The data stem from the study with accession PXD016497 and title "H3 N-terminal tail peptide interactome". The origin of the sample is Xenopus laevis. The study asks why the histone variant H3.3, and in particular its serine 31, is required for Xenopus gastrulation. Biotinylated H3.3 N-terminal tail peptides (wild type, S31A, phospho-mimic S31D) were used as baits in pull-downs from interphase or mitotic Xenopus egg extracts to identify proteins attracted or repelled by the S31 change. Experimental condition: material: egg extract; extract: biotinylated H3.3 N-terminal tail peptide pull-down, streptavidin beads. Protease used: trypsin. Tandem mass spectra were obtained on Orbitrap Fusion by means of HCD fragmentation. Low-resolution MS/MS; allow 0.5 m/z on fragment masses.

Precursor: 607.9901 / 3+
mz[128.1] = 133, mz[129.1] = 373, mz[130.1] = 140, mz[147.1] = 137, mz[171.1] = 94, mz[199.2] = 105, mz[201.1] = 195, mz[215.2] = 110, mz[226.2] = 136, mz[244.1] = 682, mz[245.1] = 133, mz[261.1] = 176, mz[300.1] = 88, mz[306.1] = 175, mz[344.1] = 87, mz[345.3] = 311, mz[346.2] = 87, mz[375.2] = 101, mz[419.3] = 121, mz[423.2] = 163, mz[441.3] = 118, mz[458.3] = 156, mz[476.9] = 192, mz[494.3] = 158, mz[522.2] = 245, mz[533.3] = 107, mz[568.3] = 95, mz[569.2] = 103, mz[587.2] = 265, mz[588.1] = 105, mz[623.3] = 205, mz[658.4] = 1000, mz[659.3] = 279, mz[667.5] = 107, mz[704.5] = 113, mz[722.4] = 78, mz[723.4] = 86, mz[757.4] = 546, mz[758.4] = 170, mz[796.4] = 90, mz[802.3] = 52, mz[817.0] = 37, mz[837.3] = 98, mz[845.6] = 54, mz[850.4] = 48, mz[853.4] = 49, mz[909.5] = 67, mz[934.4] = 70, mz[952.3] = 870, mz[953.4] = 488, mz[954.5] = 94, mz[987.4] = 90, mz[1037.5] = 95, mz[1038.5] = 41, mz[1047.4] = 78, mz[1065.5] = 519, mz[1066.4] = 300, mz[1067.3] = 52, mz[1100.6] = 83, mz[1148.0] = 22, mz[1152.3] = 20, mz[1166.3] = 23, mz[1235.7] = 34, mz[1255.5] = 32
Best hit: GVEHVTVDDLVAEITPK [99%]
Formula: C80H132N20O28
Explained intensity: 74%
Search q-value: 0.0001
Observed mass: 1820.948 Da
Order not shown by the fragments: G1-H4
Annotation: y1 at 147.1, y2 at 244.1, y3 at 345.3, y4 at 458.3, y5 at 587.2, y6 at 658.4, y7 at 757.4, y10 at 1100.6, b4 at 423.2, b5 at 522.2, b6 at 623.3, b7 at 722.4, b8 at 837.3, b8²⁺ at 419.3, b9 at 952.3, b9²⁺ at 476.9, b10 at 1065.5, b10²⁺ at 533.3, b12 at 1235.7, y2-H2O at 226.2, y4-NH3 at 441.3, y5-H2O at 569.2, y8-NH3 at 853.4, b9-H2O at 934.4, b10-H2O at 1047.4, a5 at 494.3, a2 or y1-H2O at 129.1, y5 iso1 at 588.1, y6 iso1 at 659.3, y7 iso1 at 758.4, b9 iso1 at 953.4, b10 iso1 at 1066.4